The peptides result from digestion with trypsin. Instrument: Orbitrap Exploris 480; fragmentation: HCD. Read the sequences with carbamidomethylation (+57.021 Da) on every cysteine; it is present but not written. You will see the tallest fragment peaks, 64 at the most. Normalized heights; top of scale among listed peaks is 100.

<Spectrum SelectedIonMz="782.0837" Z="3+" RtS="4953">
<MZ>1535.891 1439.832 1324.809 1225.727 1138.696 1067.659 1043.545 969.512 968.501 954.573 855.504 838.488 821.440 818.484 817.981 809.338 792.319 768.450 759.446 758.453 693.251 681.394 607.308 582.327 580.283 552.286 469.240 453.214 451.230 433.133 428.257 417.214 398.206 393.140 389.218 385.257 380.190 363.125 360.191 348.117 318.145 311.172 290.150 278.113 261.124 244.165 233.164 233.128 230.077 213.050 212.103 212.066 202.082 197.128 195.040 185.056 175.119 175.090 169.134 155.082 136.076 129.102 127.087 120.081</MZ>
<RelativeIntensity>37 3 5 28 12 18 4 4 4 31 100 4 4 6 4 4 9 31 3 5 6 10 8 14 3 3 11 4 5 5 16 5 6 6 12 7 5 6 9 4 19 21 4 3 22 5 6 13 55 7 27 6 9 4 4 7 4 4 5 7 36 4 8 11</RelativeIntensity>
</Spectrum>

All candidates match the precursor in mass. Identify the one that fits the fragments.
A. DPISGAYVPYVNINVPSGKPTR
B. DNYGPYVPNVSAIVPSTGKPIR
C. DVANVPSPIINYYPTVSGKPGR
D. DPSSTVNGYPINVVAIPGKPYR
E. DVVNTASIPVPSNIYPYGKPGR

Result: B, DNYGPYVPNVSAIVPSTGKPIR.

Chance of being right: 0.99
Fragment annotation: 175.119 y1; 385.257 y3; 758.453 y7; 855.504 y8; 428.257 y8 2+; 954.573 y9; 1067.659 y10; 1138.696 y11; 1225.727 y12; 1535.891 y15; 768.450 y15 2+; 817.981 y16 2+; 230.077 b2; 393.140 b3; 759.446 y15-H2O 2+; 212.066 b2-H2O; 213.050 b2-NH3; 433.133 b4-NH3; 693.251 b6-NH3; 792.319 b7-NH3; 202.082 a2; 127.087 int GP-CO; 155.082 int GP; 169.134 int VP-CO; 197.128 int VP; 212.103 int PN; 233.128 int PY-CO; 261.124 int PY; 278.113 int NY; 311.172 int VPN; 318.145 int YGP; 360.191 int PYV; 398.206 int PNVS; 417.214 int GPYV; 469.240 int PNVSA; 582.327 int PNVSAI; 136.076 imm. Y; 818.484 y16 2+ 13C